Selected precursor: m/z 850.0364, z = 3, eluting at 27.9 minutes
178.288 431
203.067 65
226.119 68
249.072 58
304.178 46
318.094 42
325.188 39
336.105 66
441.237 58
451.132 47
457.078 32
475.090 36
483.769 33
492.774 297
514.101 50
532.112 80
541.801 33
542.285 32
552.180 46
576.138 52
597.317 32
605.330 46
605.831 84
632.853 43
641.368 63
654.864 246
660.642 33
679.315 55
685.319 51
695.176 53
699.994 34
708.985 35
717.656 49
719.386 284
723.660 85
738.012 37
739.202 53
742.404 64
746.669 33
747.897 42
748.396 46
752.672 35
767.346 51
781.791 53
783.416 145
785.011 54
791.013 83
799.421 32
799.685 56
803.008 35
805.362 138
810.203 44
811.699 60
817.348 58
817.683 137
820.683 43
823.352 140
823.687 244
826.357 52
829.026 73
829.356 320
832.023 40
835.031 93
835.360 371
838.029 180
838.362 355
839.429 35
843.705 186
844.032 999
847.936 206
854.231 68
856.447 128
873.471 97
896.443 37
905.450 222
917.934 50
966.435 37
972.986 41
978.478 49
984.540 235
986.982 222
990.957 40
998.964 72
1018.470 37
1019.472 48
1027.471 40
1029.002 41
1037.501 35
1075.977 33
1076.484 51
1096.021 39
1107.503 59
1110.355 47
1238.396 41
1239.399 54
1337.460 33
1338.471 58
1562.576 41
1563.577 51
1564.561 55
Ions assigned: 249.072: y2 +DD | 336.105: y3 +S | 475.090: y4 +D[+23.9581] | 576.138: y5 +T | 739.202: y6 +Y | 854.231: y7 +D | 1564.561: y14 | 304.178: b2 +RF | 441.237: b3 +H | 542.285: b4 +T | 742.404: b6 +LS | 799.421: b7 +G | 856.447: b8 +G | 984.540: b9 +K | 492.774: b9²⁺ | 605.330: b11²⁺ +PQ | 654.864: b12²⁺ +V | 719.386: b13²⁺ +E | 747.897: b14²⁺ +G | 783.416: b15²⁺ +A | 847.936: b16²⁺ +E | 905.450: b17²⁺ +D | 986.982: b18²⁺ +Y | 1037.501: b19²⁺ +T | 318.094: y3-H2O | 457.078: y4-H2O | 483.769: b9-H2O²⁺ | 896.443: b17-H2O²⁺ | 978.478: b18-NH3²⁺ | 1029.002: b19-NH3²⁺ | 844.032: prec-H2O³⁺ | 203.067: int(SD) | 226.119: int(PQ) | 325.188: int(PQV) | 748.396: b14²⁺ 13C
Candidates, best first:
#1 RFHTLSGGKPQVEGAEDYTDSDD with an aluminium ion in place of three protons (+23.958 Da) (unlocalised) (good)
Protein match: Macrodomain Ori protein (maoP, P0ADN4)
Organism: Escherichia coli
Neutral mass: 2547.087 Da

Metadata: This one is from Escherichia coli. Recorded for this sample: fraction: peptide SEC fraction 8. Cleaved with trypsin. Instrument: Orbitrap Fusion Lumos, HCD.